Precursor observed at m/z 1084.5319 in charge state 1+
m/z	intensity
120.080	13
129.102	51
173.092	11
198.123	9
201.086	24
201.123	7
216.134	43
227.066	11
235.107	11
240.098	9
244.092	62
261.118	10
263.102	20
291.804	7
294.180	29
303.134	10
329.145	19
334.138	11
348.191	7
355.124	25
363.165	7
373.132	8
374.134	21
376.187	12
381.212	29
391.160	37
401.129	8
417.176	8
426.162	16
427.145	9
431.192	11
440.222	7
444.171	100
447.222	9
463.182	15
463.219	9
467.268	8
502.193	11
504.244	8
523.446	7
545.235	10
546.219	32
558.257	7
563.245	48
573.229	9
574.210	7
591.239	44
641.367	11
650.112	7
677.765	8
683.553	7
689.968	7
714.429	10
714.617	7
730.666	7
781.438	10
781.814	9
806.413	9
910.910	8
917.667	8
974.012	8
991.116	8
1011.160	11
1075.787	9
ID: AEQDFISKF
ID confidence: 0.99
Other candidates: none
Error: +0.9 ppm
Backbone bonds with an ion: 6 of 8
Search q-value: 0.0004
Organism: Homo sapiens
Measured neutral mass: 1083.525 Da
Interpreted peaks: b4 (444.171), a5 (563.245), b5 (591.239), internal QDF (391.160), y3 (381.212), y2 (294.180), internal EQD-H2O (355.124), b2 (201.086), b3 (329.145), b4-H2O (426.162), immonium F (120.080), internal DFI (376.187), y5 (641.367), a2 (173.092), b4-NH3 (427.145), internal DFIS (463.219), b5-H2O (573.229), internal QDFI (504.244), internal EQD (373.132), b5-NH3 (574.210), internal FIS (348.191)

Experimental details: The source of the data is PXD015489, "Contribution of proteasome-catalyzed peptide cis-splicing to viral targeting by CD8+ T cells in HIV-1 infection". The sample derives from Homo sapiens. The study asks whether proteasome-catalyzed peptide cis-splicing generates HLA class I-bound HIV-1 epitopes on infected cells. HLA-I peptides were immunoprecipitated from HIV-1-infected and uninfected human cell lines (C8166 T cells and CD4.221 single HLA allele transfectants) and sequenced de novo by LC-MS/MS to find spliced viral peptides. Experimental condition: strain: C8166; material: T cell line cells; treatment: HIV-1 IIIB infection; extract: HLA class I-bound peptides (W6/32 immunoprecipitation). Digestion enzyme: none used. What were the spectra measured on? Orbitrap Fusion Lumos.